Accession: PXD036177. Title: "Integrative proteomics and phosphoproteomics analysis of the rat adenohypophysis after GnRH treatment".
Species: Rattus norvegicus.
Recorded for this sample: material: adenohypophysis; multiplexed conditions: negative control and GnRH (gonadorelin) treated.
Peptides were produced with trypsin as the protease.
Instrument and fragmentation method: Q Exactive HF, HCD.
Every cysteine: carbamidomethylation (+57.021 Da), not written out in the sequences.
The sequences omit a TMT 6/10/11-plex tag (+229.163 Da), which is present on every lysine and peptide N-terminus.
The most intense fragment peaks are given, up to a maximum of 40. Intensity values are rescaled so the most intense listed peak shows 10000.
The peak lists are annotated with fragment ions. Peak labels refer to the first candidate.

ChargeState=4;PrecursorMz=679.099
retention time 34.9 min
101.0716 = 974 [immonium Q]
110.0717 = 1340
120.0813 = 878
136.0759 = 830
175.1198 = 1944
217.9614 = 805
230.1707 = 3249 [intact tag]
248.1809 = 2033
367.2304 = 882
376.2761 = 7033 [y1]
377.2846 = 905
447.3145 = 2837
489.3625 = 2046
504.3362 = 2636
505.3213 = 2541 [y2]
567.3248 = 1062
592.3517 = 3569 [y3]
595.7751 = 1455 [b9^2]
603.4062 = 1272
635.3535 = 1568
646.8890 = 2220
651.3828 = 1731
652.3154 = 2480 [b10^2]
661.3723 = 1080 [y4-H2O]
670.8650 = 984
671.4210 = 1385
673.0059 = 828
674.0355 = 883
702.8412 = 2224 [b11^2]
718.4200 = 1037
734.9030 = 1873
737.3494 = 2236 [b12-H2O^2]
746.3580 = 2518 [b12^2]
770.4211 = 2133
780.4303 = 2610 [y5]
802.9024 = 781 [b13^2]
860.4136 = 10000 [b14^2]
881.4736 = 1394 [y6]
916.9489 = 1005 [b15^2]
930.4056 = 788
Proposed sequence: GRCDEQASGLTSLDLTTSSEK
Certainty: 99%
Close rivals: none in contention
Elemental formula: C105[13C]8H191N29[15N]2O43S
Monoisotopic mass: 2712.3642 Da
Explained intensity: 56%
Bonds covered: 11 of 20
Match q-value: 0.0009
Order not fixed by the main ion series: G1-G9, T17-S18